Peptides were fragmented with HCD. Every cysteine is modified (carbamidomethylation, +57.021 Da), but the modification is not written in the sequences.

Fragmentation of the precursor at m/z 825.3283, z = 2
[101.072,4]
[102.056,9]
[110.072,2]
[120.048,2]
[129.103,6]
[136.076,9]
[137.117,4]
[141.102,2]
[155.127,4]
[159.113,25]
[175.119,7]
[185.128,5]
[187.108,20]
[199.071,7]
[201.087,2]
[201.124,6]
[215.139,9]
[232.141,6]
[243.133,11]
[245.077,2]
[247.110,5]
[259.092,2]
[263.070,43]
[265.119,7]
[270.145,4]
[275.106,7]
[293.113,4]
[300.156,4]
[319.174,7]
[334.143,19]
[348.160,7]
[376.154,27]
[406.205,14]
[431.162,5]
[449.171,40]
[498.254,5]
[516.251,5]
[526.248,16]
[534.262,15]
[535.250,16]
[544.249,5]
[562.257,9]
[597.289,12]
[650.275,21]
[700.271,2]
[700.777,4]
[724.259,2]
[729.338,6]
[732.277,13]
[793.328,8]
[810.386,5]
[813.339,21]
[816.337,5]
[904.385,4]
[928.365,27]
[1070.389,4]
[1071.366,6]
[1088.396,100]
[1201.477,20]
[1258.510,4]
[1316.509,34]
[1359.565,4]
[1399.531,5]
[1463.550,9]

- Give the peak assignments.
  y1 +R at 175.119, y2 +G at 232.141, y3 +S at 319.174, y4 +S at 406.205, y5 +E at 535.250, y6 +D at 650.275, y7 +Y at 813.339, y8 +D at 928.365, y9 +C at 1088.396, y10 +I at 1201.477, y11 +D at 1316.509, y12 +M(ox) at 1463.550, y12 2+ at 732.277, b2 +SV at 187.108, b3 +M(ox) at 334.143, b4 +D at 449.171, b5 +I at 562.257, y9-H2O at 1070.389, y9-NH3 at 1071.366, b3-CH4SO at 270.145, b4-H2O at 431.162, b5-CH4SO at 498.254, b5-H2O at 544.249, a2 at 159.113, a5 at 534.262, precursor-CH4SO 2+ at 793.328, DE internal at 245.077, VM(ox) internal at 247.110, M(ox)D internal at 263.070, M(ox)DI internal at 376.154, imm(E) at 102.056, imm(Y) at 136.076

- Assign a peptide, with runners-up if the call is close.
  SVM(ox)DICDYDESSGR
Conf.: firm

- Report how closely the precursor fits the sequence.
  Theoretical m/z = 825.3245, thus error = +4.6 ppm.

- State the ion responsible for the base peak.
  The signal at m/z 1088.396 is annotated y9: the last 9 residues (CDYDESSGR), charge 1+.

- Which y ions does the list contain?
  y1, y2, y3, y4, y5, y6, y7, y8, y9, y10, y11 and y12.

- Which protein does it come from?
  Dipeptidyl peptidase 4 (DPP4, P27487), residues 323 to 336.